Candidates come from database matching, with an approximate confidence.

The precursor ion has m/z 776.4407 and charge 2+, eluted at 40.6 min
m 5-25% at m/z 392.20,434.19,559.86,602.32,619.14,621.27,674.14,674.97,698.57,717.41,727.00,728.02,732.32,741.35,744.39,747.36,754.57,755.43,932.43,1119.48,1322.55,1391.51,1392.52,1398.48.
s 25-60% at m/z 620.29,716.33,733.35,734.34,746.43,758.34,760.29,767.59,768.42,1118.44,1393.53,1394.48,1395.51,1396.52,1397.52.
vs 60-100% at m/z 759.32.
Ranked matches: {"[TMTpro]-EGENNK[TMTpro]PR": "85%"}
PTMs: a TMTpro tag on the N-terminus and a TMTpro tag on K6; Calculated monoisotopic mass: 1550.8662 Da; Bonds covered: 3 of 7; Precursor neutral mass: 1550.867 Da; Order not fixed by the main ion series: G2-E3, N5-R8
Ion assignments:
932.43: y(5)
1118.44: y(7) +GE
559.86: y(7)^2+
434.19: b(1) +[TMTpro]-E
620.29: b(3) +GE
734.34: b(4) +N
602.32: b(3)-H2O
716.33: b(4)-H2O
767.59: parent-H2O^2+
621.27: b(3) M+1
1119.48: y(7) M+1

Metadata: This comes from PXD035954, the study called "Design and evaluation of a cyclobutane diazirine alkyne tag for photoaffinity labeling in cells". Organism of origin: Homo sapiens. Enzyme: trypsin. Spectra from Orbitrap Fusion Lumos, fragmentation method CID. Low-resolution MS/MS; allow 0.5 m/z on fragment masses.